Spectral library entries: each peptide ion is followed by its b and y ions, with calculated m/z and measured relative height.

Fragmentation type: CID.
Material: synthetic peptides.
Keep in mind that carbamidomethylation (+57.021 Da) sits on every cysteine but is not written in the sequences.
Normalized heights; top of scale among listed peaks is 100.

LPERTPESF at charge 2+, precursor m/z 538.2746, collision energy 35
166.086: 4 "y1"
211.144: 2 "b2"
253.118: 12 "y2"
340.187: 1 "b3"
347.698: 1 "b6++"
382.161: 1 "y3"
412.219: 7 "b7++"
433.206: 2 "y7++"
455.735: 19 "b8++"
479.214: 9 "y4"
481.733: 100 "y8++"
496.288: 4 "b4"
580.261: 3 "y5"
597.336: 10 "b5"
694.388: 1 "b6"
736.362: 4 "y6"
823.431: 21 "b7"
865.405: 11 "y7"
910.463: 7 "b8"
962.458: 6 "y8"

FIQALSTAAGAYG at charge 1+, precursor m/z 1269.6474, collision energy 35
367.161: 1 "y4"
389.218: 1 "b3"
438.198: 1 "y5"
460.255: 1 "b4"
509.235: 1 "y6"
573.340: 2 "b5"
610.283: 1 "y7"
660.372: 1 "b6"
697.315: 1 "y8"
761.419: 1 "b7"
810.399: 1 "y9"
832.456: 7 "b8"
881.436: 1 "y10"
903.493: 17 "b9"
960.515: 13 "b10"
1009.495: 1 "y11"
1031.552: 88 "b11"
1122.579: 1 "y12"
1194.615: 100 "b12"

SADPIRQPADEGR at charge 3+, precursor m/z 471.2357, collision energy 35
159.076: 13 "b2"
175.119: 1 "y1"
181.095: 1 "y3++"
232.140: 2 "y2"
274.103: 26 "b3"
274.127: 26 "y5++"
320.674: 1 "b6++"
322.654: 8 "y6++"
361.183: 3 "y3"
371.156: 1 "b4"
384.704: 8 "b7++"
386.683: 1 "y7++"
433.230: 2 "b8++"
464.733: 7 "y8++"
476.210: 1 "y4"
484.240: 1 "b5"
521.275: 5 "y9++"
526.262: 2 "b10++"
547.247: 1 "y5"
569.802: 88 "y10++"
590.783: 1 "b11++"
619.294: 6 "b12++"
627.315: 100 "y11++"
640.341: 1 "b6"
644.300: 6 "y6"
662.834: 2 "y12++"
768.400: 3 "b7"
772.358: 1 "y7"
936.490: 1 "b9"
1051.517: 1 "b10"

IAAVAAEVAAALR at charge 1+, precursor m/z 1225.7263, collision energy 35
355.234: 1 "b4"
359.240: 3 "y3"
426.271: 7 "b5"
430.277: 9 "y4"
497.308: 12 "b6"
501.314: 8 "y5"
600.383: 100 "y6"
626.351: 47 "b7"
725.419: 30 "b8"
729.425: 7 "y7"
796.456: 38 "b9"
800.462: 14 "y8"
867.493: 38 "b10"
871.500: 18 "y9"
938.531: 25 "b11"
970.568: 16 "y10"
1041.605: 20 "y11"
1051.615: 5 "b12"
1112.642: 7 "y12"

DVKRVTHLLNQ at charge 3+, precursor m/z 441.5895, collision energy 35
147.076: 11 "y1"
172.102: 1 "b3++"
215.103: 2 "b2"
250.153: 1 "b4++"
261.119: 13 "y2"
299.687: 1 "b5++"
343.198: 1 "b3"
350.211: 1 "b6++"
374.203: 2 "y3"
418.741: 10 "b7++"
475.283: 16 "b8++"
487.287: 1 "y4"
490.785: 1 "y8++"
499.299: 1 "b4"
531.825: 73 "b9++"
554.833: 8 "y9++"
588.846: 100 "b10++"
598.367: 34 "b5"
624.346: 1 "y5"
699.415: 1 "b6"
725.394: 1 "y6"
824.462: 1 "y7"
836.474: 1 "b7"
949.558: 1 "b8"

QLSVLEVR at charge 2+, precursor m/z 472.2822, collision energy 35
175.119: 7 "y1"
242.150: 11 "b2"
258.661: 1 "y4++"
274.187: 49 "y2"
308.195: 1 "y5++"
329.182: 2 "b3"
351.711: 9 "y6++"
403.230: 51 "y3"
408.253: 1 "y7++"
428.250: 2 "b4"
516.314: 100 "y4"
541.334: 1 "b5"
615.382: 9 "y5"
670.377: 3 "b6"
702.414: 39 "y6"
769.445: 1 "b7"
815.499: 1 "y7"

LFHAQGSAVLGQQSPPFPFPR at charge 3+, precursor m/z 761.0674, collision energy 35
235.132: 1 "b4++"
261.160: 2 "b2"
272.172: 8 "y2"
299.161: 4 "b5++"
332.184: 7 "y5++"
371.188: 3 "b7++"
398.219: 14 "b3"
419.240: 7 "y3"
429.237: 69 "y7++"
456.240: 7 "b9++"
469.256: 3 "b4"
472.753: 9 "y8++"
512.782: 9 "b10++"
516.293: 84 "y4"
536.782: 6 "y9++"
541.293: 4 "b11++"
597.314: 12 "b5"
605.322: 17 "b12++"
629.322: 31 "y11++"
654.336: 43 "b6"
663.361: 20 "y5"
669.352: 52 "b13++"
712.868: 100 "b14++"
735.399: 28 "y13++"
741.368: 33 "b7"
812.405: 11 "b8"
814.433: 12 "y15++"
857.467: 79 "y7"
883.455: 92 "b17++"
911.473: 18 "b9"
942.492: 9 "y18++"
944.499: 57 "y8"
1005.515: 35 "b19++"
1011.021: 15 "y19++"
1024.557: 16 "b10"
1054.042: 7 "b20++"
1072.557: 13 "y9"
1081.579: 11 "b11"
1084.555: 2 "y20++"
1200.616: 7 "y10"
1209.637: 10 "b12"
1257.637: 5 "y11"
1337.696: 3 "b13"
1424.728: 18 "b14"
1521.781: 1 "b15"

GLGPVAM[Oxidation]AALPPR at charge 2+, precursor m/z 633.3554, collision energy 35
228.134: 1 "b3"
272.172: 1 "y2"
325.187: 1 "b4"
369.224: 100 "y3"
386.213: 1 "y7++"
421.731: 1 "y8++"
424.255: 3 "b5"
471.266: 1 "y9++"
482.309: 10 "y4"
495.293: 4 "b6"
519.792: 16 "y10++"
548.303: 13 "y11++"
553.346: 4 "y5"
604.845: 5 "y12++"
624.383: 22 "y6"
642.328: 1 "b7"
713.365: 2 "b8"
771.418: 7 "y7"
784.402: 8 "b9"
842.455: 7 "y8"
897.486: 83 "b10"
941.524: 1 "y9"
994.539: 2 "b11"
1038.576: 1 "y10"
1091.592: 1 "b12"
1095.598: 1 "y11"

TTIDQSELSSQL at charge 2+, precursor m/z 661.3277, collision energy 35
260.160: 18 "y2"
316.187: 1 "b3"
347.193: 29 "y3"
431.214: 10 "b4"
434.225: 54 "y4"
547.309: 100 "y5"
559.272: 29 "b5"
646.304: 42 "b6"
676.351: 11 "y6"
763.383: 46 "y7"
775.347: 68 "b7"
888.431: 74 "b8"
891.442: 6 "y8"
975.463: 35 "b9"
1006.469: 19 "y9"
1062.495: 31 "b10"
1119.553: 5 "y10"
1190.554: 14 "b11"

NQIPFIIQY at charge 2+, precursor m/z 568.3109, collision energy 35
182.081: 19 "y1"
243.109: 12 "b2"
310.140: 17 "y2"
356.193: 34 "b3"
423.224: 78 "y3"
453.246: 4 "b4"
536.308: 13 "y4"
600.314: 8 "b5"
683.376: 2 "y5"
713.398: 100 "b6"
780.429: 38 "y6"
826.482: 33 "b7"
893.513: 2 "y7"
954.541: 32 "b8"
1021.572: 1 "y8"

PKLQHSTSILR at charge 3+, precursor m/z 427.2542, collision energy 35
175.119: 5 "y1"
201.147: 1 "y3++"
226.155: 16 "b2"
244.663: 1 "y4++"
295.187: 2 "y5++"
302.682: 42 "b5++"
339.239: 7 "b3"
346.198: 40 "b6++"
396.722: 22 "b7++"
401.287: 9 "y3"
407.233: 28 "y7++"
440.238: 3 "b8++"
467.298: 6 "b4"
471.262: 3 "y8++"
488.319: 33 "y4"
496.780: 5 "b9++"
527.804: 100 "y9++"
553.322: 7 "b10++"
589.367: 36 "y5"
591.851: 57 "y10++"
604.357: 12 "b5"
676.399: 30 "y6"
691.389: 1 "b6"
792.436: 1 "b7"
813.458: 5 "y7"
941.516: 1 "y8"
992.552: 1 "b9"
1054.600: 1 "y9"

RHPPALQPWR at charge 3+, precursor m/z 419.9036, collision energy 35
147.587: 1 "b2++"
175.119: 5 "y1"
181.103: 1 "y2++"
196.114: 1 "b3++"
229.629: 14 "y3++"
244.640: 2 "b4++"
280.159: 27 "b5++"
293.658: 1 "y4++"
294.167: 40 "b2"
336.701: 28 "b6++"
350.200: 3 "y5++"
361.198: 5 "y2"
385.719: 1 "y6++"
391.220: 3 "b3"
434.245: 6 "y7++"
458.251: 100 "y3"
482.772: 75 "y8++"
488.273: 1 "b4"
542.296: 2 "b9++"
551.301: 1 "y9++"
559.310: 15 "b5"
586.310: 19 "y4"
672.394: 16 "b6"
699.394: 6 "y5"
770.431: 2 "y6"
800.453: 4 "b7"
867.484: 1 "y7"
964.536: 1 "y8"